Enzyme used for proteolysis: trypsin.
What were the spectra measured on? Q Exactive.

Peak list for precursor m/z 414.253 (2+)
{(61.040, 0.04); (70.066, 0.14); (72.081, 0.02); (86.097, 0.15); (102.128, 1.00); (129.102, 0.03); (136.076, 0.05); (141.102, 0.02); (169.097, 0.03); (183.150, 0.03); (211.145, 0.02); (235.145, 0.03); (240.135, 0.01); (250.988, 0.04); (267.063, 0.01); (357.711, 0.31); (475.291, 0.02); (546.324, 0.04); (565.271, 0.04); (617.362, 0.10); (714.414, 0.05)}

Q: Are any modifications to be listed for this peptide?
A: The answer is no.

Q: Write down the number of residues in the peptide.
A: Number of residues: 8.

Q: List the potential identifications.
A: LPAALNTK
Probability correct: 99%

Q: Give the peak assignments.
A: y7(2+) 357.711 | imm L/I 86.097 | imm P 70.066 | y6 617.362 | y7 714.414 | y5 546.324 | a2 183.150 | y1-H2O 129.102 | b2 211.145 | y4 475.291 | int. PAA 240.135